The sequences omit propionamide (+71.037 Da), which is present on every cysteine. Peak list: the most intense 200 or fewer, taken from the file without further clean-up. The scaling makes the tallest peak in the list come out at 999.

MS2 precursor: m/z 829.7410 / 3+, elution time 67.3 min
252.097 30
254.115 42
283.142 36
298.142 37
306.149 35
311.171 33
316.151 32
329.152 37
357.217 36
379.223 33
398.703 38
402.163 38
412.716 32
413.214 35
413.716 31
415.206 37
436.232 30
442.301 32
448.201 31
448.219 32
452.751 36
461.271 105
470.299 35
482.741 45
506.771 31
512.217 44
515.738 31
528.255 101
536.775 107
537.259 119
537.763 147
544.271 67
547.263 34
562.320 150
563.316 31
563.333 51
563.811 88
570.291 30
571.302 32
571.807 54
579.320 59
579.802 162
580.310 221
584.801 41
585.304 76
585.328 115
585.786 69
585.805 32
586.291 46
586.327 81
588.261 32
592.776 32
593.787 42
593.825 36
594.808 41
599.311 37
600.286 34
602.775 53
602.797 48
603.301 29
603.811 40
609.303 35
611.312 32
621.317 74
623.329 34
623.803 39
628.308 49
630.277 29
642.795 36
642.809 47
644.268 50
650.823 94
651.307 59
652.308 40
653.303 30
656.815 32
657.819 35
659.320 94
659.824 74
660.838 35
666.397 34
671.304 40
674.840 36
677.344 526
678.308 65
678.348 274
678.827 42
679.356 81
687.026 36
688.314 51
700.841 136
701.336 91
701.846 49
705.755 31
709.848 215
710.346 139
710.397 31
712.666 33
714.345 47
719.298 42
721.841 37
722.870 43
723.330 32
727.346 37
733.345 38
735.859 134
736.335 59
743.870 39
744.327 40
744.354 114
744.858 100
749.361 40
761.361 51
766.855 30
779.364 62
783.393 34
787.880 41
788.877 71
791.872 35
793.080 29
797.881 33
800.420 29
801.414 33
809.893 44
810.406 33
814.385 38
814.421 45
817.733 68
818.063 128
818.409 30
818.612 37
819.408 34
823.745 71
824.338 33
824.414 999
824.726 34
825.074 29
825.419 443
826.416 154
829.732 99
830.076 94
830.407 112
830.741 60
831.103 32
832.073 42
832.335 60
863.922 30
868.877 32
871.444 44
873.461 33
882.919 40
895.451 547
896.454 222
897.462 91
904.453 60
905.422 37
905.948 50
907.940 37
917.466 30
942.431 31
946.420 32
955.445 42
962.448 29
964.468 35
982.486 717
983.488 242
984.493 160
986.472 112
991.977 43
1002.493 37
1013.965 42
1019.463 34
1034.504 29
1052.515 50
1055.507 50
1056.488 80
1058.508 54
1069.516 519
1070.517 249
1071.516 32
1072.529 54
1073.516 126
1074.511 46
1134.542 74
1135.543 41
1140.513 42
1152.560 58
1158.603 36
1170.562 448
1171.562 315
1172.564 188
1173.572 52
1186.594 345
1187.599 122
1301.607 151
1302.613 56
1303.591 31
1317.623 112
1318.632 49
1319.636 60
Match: LKDLN[+0.9840]SQADSLMTSSAFDTSQVK (0.90)
Chemical formula: C104H171N27O41S | Monoisotopic mass: 2486.1846 Da | Error: +6.6 ppm | Cleavages seen: 16 of 22 | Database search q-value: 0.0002 | Observed mass: 2486.201 Da
Matched peaks: y4+ at 461.271, y5+ at 562.320, y6+ at 677.344, y7+ at 824.414, y7++ at 412.716, y8+ at 895.451, y9+ at 982.486, y10+ at 1069.516, y11+ at 1170.562, y11++ at 585.786, y12+ at 1301.607, y12++ at 651.307, b3+ at 357.217, b4+ at 470.299, b5+ at 585.328, b7+ at 800.420, b8+ at 871.444, b8++ at 436.232, b9+ at 986.472, b10+ at 1073.516, b10++ at 537.259, b11+ at 1186.594, b12+ at 1317.623, b12++ at 659.320, b13++ at 709.848, b19++ at 1013.965, y9-H2O+ at 964.468, y9-H2O++ at 482.741, y11-H2O+ at 1152.560, y12-NH3++ at 642.795, b7-NH3+ at 783.393, b10-H2O+ at 1055.507, b10-NH3+ at 1056.488, b10-H2O++ at 528.255, b11-H2O++ at 584.801, b13-H2O++ at 700.841, b14-H2O++ at 744.354, b15-H2O++ at 787.880, a4+ at 442.301, a11+ at 1158.603, precursor+++ at 829.732, internal LN[+0.9840]S at 316.151, internal N[+0.9840]SQA at 402.163, b10++ M+1 at 537.763, y11++ M+1 at 586.291, b12++ M+1 at 659.824, y6+ M+1 at 678.348, y6+ M+2 at 679.356, b13++ M+1 at 710.346, b14-H2O++ M+1 at 744.858, y7+ M+1 at 825.419, y7+ M+2 at 826.416, y8+ M+1 at 896.454, y8+ M+2 at 897.462, y9+ M+1 at 983.488, y9+ M+2 at 984.493, y10+ M+1 at 1070.517, y10+ M+2 at 1071.516, b10+ M+1 at 1074.511, y11+ M+1 at 1171.562, y11+ M+2 at 1172.564, y11+ M+3 at 1173.572, b11+ M+1 at 1187.599, y12+ M+1 at 1302.613, b12+ M+1 at 1318.632, b12+ M+2 at 1319.636

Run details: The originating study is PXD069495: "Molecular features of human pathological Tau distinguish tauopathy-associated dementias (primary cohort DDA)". This one is from Homo sapiens. Proteins were subjected to digestion with trypsin. MS/MS acquired on timsTOF Pro.